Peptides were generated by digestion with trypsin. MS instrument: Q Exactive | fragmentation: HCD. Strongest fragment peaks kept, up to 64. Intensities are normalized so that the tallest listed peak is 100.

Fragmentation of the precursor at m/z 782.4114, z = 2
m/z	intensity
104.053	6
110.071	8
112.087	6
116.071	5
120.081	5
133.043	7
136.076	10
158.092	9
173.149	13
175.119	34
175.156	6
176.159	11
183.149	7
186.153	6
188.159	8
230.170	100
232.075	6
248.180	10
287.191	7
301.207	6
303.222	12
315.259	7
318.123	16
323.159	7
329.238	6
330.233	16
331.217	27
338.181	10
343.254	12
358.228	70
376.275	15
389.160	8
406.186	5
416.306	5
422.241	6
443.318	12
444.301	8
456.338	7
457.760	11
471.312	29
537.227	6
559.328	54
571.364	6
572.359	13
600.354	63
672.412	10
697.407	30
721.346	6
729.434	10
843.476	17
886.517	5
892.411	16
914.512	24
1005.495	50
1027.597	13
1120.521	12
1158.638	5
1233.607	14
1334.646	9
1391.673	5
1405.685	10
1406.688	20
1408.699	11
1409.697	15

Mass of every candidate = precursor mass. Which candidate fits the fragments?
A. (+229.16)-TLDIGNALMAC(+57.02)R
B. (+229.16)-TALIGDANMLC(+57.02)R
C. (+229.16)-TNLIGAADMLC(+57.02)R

A fits best. Matched b and y ions: 17 for A, 3 for B and 3 for C.

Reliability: near certain, 99%
Peak identities:
imm. M: 104.05
imm. R-NH3: 112.09
imm. C(cam): 133.04
y(1)-NH3: 158.09
y(1): 175.12
tag ion: 230.17
a(1): 303.22
y(2)-NH3: 318.12
b(1): 331.22
y(3)-NH3: 389.16
y(3): 406.19
a(2): 416.31
b(2): 444.30
y(4): 537.23
b(3): 559.33
b(4): 672.41
y(6): 721.35
b(5): 729.43
b(6): 843.48
a(7): 886.52
y(8): 892.41
b(7): 914.51
y(9): 1005.50
b(8): 1027.60
y(10): 1120.52
b(9): 1158.64
y(11): 1233.61